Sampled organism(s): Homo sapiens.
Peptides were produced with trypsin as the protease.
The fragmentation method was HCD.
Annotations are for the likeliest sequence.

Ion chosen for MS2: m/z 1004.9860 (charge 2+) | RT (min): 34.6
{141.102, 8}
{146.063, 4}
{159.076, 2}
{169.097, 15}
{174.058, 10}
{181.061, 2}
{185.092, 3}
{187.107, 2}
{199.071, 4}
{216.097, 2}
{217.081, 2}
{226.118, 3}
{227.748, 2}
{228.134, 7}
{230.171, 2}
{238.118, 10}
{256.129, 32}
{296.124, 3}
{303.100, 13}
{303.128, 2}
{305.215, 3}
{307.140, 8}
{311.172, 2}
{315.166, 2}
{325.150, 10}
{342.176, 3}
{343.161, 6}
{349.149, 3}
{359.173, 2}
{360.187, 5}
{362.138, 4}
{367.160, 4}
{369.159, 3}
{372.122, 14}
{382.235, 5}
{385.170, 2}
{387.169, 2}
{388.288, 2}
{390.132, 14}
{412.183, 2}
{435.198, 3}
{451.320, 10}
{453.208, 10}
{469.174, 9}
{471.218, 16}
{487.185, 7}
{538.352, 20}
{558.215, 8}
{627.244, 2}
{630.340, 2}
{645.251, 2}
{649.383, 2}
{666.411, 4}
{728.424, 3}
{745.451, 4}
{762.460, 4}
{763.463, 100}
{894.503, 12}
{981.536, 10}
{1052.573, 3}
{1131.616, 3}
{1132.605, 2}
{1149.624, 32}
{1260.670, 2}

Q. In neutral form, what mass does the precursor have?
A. That works out to 2007.957 Da: (m/z − 1.00728) × 2.

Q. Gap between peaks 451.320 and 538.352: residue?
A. Observed difference: 87.032. Matching residue: serine (S). Residue mass: 87.032.

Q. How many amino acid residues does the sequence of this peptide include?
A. The peptide is 16 residues long.

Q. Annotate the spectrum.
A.
141.102	int PA-CO
146.063	a1
159.076	int AS
169.097	int PA
174.058	b1
185.092	int SP
199.071	int ES-H2O
216.097	int SQ
217.081	int ES
226.118	int QP
238.118	int SPA-H2O
256.129	int SPA
303.100	b2
303.128	int SSQ
305.215	cleaved tag
343.161	int SPAS
362.138	a3
372.122	b3-H2O
385.170	int ESPA
387.169	int PASM
390.132	b3
451.320	y1
469.174	b4-H2O
471.218	int PASSQ
487.185	b4
538.352	y2
627.244	b6-H2O
630.340	y9-H2O++
645.251	b6
649.383	y3-NH3
666.411	y3
745.451	y4-H2O
763.463	y4
894.503	y5
981.536	y6
1052.573	y7
1131.616	y8-H2O
1132.605	y8-NH3
1149.624	y8

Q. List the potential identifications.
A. [Acetyl]-MESPASSQPASMPQSK[TMTpro]
Probability: 0.99
Not ruled out: none

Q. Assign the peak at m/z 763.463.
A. Peak at m/z 763.463, assigned y4: the last 4 residues (PQSK), charge 1+.

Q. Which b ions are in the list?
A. b1, b2, b3, b4 and b6.

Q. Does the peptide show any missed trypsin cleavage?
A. No site was missed.